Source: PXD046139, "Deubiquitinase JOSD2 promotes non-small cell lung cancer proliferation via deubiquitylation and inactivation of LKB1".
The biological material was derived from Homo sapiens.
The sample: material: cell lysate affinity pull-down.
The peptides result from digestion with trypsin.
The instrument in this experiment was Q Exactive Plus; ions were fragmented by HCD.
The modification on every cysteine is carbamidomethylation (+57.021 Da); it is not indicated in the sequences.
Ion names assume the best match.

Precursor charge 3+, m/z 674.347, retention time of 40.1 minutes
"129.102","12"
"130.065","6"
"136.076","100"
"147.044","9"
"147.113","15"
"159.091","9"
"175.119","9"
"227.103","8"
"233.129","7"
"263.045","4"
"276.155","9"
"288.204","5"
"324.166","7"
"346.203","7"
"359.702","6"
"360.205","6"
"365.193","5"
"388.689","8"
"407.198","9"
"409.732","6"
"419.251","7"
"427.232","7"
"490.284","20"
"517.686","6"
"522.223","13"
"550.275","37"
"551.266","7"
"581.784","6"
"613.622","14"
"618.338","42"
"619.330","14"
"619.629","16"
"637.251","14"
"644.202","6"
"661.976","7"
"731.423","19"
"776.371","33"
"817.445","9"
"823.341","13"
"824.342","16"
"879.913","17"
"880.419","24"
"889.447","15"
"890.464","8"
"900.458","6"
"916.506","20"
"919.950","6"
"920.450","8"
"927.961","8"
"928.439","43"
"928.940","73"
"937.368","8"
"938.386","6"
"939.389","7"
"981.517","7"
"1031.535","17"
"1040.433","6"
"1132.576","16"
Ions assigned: 175.119 y(1), 288.204 y(2), 324.166 b(6)^2+, 365.193 b(3), 388.689 b(7)^2+, 419.251 y(3), 427.232 internal GQIQ, 490.284 y(4), 550.275 b(5), 581.784 b(11)^2+, 618.338 y(5), 731.423 y(6), 776.371 b(7), 889.447 b(8), 916.506 y(8), 1031.535 y(9), 1132.576 y(10)
Ranked matches: {"IHNANPELTDGQIQAMLR": 0.99}
Calculated monoisotopic mass: 2020.0160 Da; Explained intensity: 32%; Residues whose order the peaks leave open: I1-N3, A4-N5